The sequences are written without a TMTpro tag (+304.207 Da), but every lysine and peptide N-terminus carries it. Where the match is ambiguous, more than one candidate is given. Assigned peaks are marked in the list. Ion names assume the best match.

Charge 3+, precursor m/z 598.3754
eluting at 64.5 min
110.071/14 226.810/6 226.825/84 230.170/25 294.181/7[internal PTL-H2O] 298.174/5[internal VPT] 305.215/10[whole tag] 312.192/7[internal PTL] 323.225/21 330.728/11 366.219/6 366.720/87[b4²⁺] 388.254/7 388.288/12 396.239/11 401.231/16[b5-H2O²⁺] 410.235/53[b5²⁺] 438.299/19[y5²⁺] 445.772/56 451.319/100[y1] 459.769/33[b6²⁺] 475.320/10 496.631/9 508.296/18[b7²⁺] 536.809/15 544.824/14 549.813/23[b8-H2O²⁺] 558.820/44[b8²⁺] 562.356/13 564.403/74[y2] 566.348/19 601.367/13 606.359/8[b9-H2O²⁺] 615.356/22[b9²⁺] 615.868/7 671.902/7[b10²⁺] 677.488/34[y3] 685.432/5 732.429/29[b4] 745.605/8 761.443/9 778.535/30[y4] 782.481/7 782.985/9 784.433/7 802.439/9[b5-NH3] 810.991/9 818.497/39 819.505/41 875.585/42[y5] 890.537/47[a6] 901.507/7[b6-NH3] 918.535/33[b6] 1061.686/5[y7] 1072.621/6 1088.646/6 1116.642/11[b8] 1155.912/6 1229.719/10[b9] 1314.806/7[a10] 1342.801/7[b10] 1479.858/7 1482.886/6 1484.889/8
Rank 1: RGVDSVPTLLK (99%)
Mods: only the fixed ones
Elemental formula: C68[13C]14H143N17[15N]4O22
Mass error: -1.3 ppm
Matched intensity: 61%
Bond coverage: 7 of 10
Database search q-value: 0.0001
Measured neutral mass: 1792.104 Da
Order not shown by the fragments: R1-D4

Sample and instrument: Proteins were proteolysed with trypsin. The data come from Orbitrap Fusion Lumos.